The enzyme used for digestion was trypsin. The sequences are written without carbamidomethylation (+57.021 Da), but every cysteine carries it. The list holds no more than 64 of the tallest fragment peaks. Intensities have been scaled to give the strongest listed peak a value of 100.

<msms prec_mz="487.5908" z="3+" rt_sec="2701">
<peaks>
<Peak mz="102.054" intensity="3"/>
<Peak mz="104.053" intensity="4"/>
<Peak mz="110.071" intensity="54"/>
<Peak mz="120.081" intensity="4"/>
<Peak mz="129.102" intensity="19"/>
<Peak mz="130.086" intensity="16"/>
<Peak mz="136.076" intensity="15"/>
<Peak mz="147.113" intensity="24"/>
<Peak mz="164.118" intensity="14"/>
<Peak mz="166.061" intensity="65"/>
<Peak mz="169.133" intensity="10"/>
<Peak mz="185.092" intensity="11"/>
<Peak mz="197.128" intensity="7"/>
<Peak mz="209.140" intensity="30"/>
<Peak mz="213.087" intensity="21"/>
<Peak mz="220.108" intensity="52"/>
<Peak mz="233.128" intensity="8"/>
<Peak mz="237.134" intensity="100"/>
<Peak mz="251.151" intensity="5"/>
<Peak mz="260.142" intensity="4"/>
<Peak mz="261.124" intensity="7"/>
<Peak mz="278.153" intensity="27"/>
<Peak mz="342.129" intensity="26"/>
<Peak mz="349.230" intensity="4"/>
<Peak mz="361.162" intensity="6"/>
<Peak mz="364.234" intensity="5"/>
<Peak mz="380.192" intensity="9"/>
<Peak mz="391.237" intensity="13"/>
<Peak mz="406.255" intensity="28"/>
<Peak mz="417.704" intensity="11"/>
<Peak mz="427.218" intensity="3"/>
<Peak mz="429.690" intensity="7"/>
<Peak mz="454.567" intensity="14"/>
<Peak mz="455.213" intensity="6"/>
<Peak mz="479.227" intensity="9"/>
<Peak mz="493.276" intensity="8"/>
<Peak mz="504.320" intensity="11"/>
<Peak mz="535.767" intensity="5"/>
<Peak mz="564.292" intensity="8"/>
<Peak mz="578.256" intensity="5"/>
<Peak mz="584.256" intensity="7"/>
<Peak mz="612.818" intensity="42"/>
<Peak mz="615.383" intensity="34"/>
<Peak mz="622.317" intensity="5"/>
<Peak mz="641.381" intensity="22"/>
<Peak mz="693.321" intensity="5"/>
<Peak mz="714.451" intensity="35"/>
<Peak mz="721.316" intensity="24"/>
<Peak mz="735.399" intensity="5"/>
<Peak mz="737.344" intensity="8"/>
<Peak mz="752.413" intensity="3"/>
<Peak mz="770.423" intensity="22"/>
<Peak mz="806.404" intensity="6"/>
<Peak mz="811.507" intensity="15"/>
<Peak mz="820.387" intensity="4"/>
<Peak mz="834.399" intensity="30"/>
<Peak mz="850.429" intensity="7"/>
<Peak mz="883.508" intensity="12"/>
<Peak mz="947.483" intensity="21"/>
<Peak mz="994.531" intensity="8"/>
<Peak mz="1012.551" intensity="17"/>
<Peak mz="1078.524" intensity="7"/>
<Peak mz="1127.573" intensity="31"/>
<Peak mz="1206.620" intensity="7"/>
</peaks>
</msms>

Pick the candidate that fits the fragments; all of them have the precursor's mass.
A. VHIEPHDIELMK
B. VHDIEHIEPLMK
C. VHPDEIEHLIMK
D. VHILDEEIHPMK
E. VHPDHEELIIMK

C - VHPDEIEHLIMK. Matching the b and y ions to the spectrum gives 6 for A, 7 for B, 16 for C, 4 for D and 11 for E.

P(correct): 99%
Assigned peaks: 102.05 Imm-E; 104.05 Imm-M; 110.07 Imm-H; 129.10 y1-H2O; 130.09 y1-NH3; 147.11 y1; 185.09 internal PD-CO; 209.14 a2; 213.09 internal PD; 237.13 b2; 251.15 internal HL; 260.14 y2-H2O; 261.12 y2-NH3; 278.15 y2; 342.13 internal PDE; 364.23 internal HLI; 380.19 internal IEH; 391.24 y3; 454.57 y11^3; 455.21 internal PDEI; 479.23 b8^2; 493.28 internal IEHL; 504.32 y4; 535.77 b9^2; 564.29 y9^2; 578.26 b5; 584.26 internal PDEIE; 612.82 y10^2; 641.38 y5; 721.32 internal PDEIEH; 752.41 y6-H2O; 770.42 y6; 820.39 b7; 883.51 y7; 994.53 y8-H2O; 1012.55 y8; 1127.57 y9; 1206.62 y10-H2O